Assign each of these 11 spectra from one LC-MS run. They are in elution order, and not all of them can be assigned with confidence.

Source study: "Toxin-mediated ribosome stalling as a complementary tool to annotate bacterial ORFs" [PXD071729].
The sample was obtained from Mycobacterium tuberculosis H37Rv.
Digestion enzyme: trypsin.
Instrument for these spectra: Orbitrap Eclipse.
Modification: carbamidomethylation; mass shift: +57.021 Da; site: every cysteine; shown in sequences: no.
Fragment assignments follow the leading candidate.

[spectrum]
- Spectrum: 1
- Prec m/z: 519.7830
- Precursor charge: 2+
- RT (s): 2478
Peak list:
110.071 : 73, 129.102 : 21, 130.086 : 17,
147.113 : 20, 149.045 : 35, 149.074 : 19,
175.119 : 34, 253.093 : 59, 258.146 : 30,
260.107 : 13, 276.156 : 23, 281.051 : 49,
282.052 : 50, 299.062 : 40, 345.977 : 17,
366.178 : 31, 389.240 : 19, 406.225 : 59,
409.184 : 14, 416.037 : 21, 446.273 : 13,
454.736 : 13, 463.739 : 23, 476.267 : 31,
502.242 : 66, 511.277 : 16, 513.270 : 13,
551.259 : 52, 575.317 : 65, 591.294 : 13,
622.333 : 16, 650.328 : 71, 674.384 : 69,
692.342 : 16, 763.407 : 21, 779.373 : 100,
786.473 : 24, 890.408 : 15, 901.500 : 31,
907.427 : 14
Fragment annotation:
110.071  H immonium
650.328  b7
253.093  b2
551.259  b6
901.500  y9
258.146  y2-H2O
786.473  y8
276.156  y2
763.407  b8
129.102  y1-H2O
147.113  y1
389.240  y3
130.086  y1-NH3
622.333  a7
409.184  b4
Peptide: HDGVAAVIEK
ID confidence: 0.99
Probable co-eluting peptide: MQSTDGMIR, 2+, precursor 519.74. Ions: y1 175.119, b2 260.107, y4 476.267, y5 591.294, y6 692.342, y7 779.373, y8 907.427

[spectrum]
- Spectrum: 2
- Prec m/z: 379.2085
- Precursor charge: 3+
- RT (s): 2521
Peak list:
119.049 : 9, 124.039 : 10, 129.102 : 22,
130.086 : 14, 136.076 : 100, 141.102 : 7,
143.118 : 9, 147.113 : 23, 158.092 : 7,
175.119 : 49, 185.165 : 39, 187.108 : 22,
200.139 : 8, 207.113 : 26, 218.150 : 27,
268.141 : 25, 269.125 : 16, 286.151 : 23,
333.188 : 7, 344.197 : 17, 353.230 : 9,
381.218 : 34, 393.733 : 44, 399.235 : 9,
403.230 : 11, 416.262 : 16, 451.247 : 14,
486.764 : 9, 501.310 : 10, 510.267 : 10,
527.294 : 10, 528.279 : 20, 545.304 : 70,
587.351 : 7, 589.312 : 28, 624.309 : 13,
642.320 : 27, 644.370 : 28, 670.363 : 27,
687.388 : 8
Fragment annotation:
136.076  Y immonium
642.320  b5
218.150  y2
268.141  b2-H2O
147.113  y1
286.151  b2
129.102  y1-H2O
528.279  b4
269.125  b2-NH3
130.086  y1-NH3
624.309  b5-H2O
510.267  b4-H2O
399.235  b3
200.139  y2-H2O
Peptide: ERIENIYAK
ID confidence: 0.99

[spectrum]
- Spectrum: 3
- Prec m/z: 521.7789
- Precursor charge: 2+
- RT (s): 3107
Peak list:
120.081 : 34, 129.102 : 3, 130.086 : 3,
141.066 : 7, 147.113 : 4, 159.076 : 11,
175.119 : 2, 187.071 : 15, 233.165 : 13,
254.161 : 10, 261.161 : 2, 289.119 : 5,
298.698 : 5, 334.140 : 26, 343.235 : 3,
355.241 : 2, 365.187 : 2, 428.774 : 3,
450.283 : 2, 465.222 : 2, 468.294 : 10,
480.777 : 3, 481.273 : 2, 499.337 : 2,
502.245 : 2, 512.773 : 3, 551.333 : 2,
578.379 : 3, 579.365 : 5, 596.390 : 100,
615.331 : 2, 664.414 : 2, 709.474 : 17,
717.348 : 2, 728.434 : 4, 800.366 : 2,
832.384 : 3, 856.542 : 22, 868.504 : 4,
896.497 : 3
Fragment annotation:
147.113  y1
129.102  y1-H2O
512.773  precursor-H2O²⁺
130.086  y1-NH3
551.333  y5-CH4SO
615.331  y5
502.245  y4
664.414  y6-CH4SO
365.187  y3
Peptide: QWILHM(ox)AK
ID confidence: 0.90

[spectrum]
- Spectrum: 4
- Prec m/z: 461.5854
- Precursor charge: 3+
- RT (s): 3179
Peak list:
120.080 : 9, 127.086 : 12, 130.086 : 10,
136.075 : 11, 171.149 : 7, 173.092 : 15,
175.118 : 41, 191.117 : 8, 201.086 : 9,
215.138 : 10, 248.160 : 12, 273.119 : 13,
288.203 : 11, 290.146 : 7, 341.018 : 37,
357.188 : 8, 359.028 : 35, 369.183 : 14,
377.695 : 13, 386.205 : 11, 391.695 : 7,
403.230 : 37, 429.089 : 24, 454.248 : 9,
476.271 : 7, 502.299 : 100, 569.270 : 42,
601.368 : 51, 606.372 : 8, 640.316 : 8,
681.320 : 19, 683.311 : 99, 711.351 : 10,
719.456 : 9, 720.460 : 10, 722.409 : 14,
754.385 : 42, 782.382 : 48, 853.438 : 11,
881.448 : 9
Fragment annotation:
502.299  y4
683.311  b6
601.368  y5
782.382  b7
754.385  a7
569.270  b5
175.118  y1
403.230  y3
173.092  a2
273.119  y2-NH3
386.205  y3-NH3
881.448  b8
201.086  b2
357.188  b3
290.146  y2
391.695  b7²⁺
Peptide: AERPDNVVVLDR
ID confidence: 0.99

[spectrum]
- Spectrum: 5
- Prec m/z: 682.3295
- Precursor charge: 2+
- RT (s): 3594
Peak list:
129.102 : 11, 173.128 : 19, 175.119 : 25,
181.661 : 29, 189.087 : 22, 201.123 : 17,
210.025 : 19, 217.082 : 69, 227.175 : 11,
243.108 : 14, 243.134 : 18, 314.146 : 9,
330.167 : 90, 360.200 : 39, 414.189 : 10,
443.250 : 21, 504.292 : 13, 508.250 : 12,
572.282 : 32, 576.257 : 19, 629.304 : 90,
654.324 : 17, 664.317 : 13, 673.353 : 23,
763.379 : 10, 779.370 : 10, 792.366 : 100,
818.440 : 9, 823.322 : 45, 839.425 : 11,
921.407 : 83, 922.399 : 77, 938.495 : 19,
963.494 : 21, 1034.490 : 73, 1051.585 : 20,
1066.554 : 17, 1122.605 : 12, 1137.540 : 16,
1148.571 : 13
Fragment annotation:
330.167  b3
629.304  y6
921.407  y8
1034.490  y9
217.082  b2
360.200  y3
175.119  y1
189.087  a2
443.250  b4
243.134  internal-EI
227.175  internal-IL
Peptide: SEILEYGPDGQR
ID confidence: 0.99
Probable co-eluting peptide: NQAIVVETTAYR, 2+, precursor 682.86. Ions: b2 243.108, b3 314.146, y7 839.425, y8 938.495, y9 1051.585

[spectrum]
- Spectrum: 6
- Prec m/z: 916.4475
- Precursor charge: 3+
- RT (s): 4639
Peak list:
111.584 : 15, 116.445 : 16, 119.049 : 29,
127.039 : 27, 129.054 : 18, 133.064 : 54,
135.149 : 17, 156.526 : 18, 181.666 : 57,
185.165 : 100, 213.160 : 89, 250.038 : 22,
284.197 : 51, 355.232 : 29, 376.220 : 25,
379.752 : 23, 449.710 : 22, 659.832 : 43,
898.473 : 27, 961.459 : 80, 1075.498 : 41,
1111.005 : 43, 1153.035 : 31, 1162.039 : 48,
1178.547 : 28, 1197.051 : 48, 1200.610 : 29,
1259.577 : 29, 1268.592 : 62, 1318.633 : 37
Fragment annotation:
185.165  a2
213.160  b2
961.459  y18²⁺
284.197  b3
1197.051  y23²⁺
1111.005  y21²⁺
1075.498  y20²⁺
1153.035  y22-NH3²⁺
355.232  b4
1259.577  y25-NH3²⁺
1178.547  y11
376.220  y4
Peptide: IVAAATANNPAFGAHYDLQTDETGATK
ID confidence: 0.90

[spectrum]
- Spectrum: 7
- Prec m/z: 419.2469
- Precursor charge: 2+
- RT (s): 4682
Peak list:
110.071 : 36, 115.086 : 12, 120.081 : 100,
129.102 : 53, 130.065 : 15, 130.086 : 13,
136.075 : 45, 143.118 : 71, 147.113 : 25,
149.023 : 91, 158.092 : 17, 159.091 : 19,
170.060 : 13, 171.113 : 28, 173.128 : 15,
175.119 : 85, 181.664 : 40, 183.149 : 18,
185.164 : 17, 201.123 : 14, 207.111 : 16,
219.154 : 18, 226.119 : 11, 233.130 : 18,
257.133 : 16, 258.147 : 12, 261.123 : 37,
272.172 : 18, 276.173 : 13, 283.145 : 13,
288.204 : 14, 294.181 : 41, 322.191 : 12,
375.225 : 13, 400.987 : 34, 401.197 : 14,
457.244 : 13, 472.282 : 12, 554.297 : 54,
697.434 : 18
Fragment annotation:
120.081  F immonium
143.118  a2
554.297  y4
129.102  y1-H2O
136.075  Y immonium
294.181  y2
171.113  b2
147.113  y1
457.244  y3
130.086  y1-NH3
276.173  y2-H2O
Peptide: AVIPYFK
ID confidence: 0.98

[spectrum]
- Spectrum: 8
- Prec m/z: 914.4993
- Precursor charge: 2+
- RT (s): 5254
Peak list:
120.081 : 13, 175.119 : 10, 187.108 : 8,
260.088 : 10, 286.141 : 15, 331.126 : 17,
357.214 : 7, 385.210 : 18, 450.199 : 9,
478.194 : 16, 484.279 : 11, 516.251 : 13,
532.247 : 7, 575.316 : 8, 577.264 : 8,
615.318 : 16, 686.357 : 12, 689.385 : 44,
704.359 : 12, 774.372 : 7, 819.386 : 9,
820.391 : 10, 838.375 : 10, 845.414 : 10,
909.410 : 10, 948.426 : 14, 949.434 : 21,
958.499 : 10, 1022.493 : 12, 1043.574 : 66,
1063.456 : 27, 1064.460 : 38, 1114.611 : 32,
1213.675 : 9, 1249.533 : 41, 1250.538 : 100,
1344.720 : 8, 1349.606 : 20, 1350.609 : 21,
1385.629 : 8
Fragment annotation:
1043.574  y11
689.385  y7
1114.611  y12
385.210  b4
615.318  b6
286.141  b3
484.279  b5
1213.675  y13
1344.720  y14
187.108  y2-NH3
357.214  a4
Peptide: VADVVMVAPGSIPVTTSGK
ID confidence: 0.90
Probable co-eluting peptide: ASGDFVWDEDESEALR, 2+, precursor 913.40. Ions: y1 175.119, b4 331.126, b5 478.194, y5 575.316, b6 577.264, y6 704.359, y7 819.386, y8 948.426, y9 1063.456, y10 1249.533

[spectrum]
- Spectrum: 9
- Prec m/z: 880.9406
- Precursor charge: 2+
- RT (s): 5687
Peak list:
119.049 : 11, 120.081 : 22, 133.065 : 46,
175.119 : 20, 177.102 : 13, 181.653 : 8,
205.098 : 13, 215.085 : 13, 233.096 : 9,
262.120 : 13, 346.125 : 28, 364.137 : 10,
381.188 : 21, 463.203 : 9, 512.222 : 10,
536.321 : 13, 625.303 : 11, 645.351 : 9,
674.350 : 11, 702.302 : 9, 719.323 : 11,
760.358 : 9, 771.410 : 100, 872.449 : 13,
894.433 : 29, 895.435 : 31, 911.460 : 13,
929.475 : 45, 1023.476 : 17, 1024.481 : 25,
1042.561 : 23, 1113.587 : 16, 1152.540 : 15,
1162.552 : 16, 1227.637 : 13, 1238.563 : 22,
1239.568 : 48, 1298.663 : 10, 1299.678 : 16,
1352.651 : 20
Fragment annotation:
771.410  y7
929.475  y9
346.125  b3-H2O
1042.561  y10
1352.651  b14-H2O
1113.587  y11
1227.637  y12
205.098  a2
215.085  b2-H2O
911.460  y9-H2O
872.449  y8
625.303  internal-PPADMI
719.323  b7
674.350  y6
364.137  b3
1298.663  y13
233.096  b2
702.302  b7-NH3
463.203  b4
Peptide: MTMVANALGTPPADMIK
ID confidence: 0.99
Probable co-eluting peptide: GFGFLSQEGGEDVYVR, 2+, precursor 880.42. Ions: y1 175.119, b3 262.120, y4 536.321, y8 894.433, y9 1023.476, y11 1238.563

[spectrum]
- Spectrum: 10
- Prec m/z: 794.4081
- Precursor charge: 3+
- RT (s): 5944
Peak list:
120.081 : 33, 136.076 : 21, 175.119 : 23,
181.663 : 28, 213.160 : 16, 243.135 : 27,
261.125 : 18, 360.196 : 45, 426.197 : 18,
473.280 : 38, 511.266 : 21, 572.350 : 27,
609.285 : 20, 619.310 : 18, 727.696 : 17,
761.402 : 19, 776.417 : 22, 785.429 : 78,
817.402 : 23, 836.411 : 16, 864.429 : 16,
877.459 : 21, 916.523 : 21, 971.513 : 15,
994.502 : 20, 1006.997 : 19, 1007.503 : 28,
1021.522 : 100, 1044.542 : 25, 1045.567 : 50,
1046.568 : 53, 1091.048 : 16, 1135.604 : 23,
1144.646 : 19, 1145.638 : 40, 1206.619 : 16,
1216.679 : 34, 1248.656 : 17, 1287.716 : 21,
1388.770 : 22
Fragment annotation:
1021.522  y9
243.135  b2
511.266  y9²⁺
136.076  Y immonium
761.402  y7
1248.656  y11
Peptide: IELSSSQSTSINLPYITVDADK
ID confidence: 0.60
Other contenders: something else (confidence 0.40)

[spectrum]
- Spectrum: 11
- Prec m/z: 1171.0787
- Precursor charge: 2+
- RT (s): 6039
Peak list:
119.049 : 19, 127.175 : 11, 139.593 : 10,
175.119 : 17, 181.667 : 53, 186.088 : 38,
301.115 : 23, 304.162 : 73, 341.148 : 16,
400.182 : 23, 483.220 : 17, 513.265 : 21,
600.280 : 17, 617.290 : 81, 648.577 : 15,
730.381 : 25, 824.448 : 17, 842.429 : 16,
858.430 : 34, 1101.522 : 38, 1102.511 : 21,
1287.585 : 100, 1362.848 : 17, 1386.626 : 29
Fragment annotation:
1287.585  y12
617.290  y5
304.162  y2
1101.522  y10
186.088  b2
858.430  y7
730.381  y6
400.182  b4
301.115  b3
513.265  b5
175.119  y1
842.429  b8
Peptide: NADVLSLELVGEGADQLPTDER
ID confidence: 0.99